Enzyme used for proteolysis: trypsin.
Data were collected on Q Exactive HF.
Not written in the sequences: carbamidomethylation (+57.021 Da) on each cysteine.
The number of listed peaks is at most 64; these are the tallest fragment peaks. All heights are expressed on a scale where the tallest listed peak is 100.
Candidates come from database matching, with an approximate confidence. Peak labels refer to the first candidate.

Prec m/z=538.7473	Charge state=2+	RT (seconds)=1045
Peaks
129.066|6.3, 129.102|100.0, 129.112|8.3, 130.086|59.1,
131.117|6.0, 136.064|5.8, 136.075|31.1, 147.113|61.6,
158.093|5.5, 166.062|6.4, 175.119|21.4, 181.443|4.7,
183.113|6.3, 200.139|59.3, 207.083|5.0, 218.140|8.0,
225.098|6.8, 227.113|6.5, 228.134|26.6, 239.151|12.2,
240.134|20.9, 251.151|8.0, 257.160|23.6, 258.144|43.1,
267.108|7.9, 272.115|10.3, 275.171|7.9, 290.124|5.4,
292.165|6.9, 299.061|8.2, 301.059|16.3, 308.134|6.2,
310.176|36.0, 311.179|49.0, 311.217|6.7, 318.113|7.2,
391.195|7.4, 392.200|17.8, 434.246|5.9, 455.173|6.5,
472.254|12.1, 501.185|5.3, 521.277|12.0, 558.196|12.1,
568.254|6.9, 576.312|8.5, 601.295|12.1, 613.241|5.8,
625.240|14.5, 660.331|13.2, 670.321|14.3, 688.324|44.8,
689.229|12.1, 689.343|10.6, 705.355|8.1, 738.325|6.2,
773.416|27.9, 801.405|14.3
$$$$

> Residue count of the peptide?
A total of 9 residues.

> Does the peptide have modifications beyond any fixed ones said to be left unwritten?
Yes. To be listed: oxidation on M1.

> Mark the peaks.
y1: 147.11
y2: 275.17
y5: 576.31
y6: 705.36
b4: 501.19
b5: 558.20
b6: 689.23
y1-H2O: 129.10
y1-NH3: 130.09
y2-H2O: 257.16
y2-NH3: 258.14
y6-NH3: 688.32
b3-CH4SO: 308.13
b6-CH4SO: 625.24
b7-CH4SO: 738.33
a2: 207.08
internal-EGM: 318.11
internal-HEGM: 455.17

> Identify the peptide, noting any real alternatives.
M[+15.9949]SHEGMLQK
Estimated probability: 99%
Other candidates: none

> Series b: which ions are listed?
b4, b5 and b6.